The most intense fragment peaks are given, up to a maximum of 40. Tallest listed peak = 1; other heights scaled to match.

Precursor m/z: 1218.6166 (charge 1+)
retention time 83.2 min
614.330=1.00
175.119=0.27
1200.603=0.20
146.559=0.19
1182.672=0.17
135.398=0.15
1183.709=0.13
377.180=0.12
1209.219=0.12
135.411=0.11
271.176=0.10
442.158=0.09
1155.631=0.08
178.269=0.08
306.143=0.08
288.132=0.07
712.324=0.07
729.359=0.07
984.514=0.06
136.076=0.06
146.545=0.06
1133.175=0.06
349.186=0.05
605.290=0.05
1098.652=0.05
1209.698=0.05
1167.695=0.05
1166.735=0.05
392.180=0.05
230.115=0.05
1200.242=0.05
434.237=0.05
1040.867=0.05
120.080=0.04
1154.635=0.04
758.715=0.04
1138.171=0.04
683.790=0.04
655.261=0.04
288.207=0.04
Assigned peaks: y1 175.119; y2 288.207; y4 614.330; y5 729.359; y8 984.514; b3 306.143; b4 377.180; b6 605.290; y5-NH3 712.324; a4 349.186; prec-H2O 1200.603; internal SAA 230.115; internal IDY 392.180; internal DYY 442.158; imm(F) 120.080; imm(Y) 136.076
Top candidate: FSAAIDYYLR [secure, 99%]
Precursor mass error: +1.0 ppm
Intensity explained: 55%
Cleavages seen: 7 of 9
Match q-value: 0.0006
Organism: Homo sapiens
Precursor neutral mass: 1217.609 Da

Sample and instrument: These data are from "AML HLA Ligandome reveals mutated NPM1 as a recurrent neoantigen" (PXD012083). Sample from Homo sapiens. Experimental condition: clinical group: acute myeloid leukemia; extract: HLA-bound peptides (immunoprecipitation). Measurement was carried out with no protease digestion. These are HCD spectra.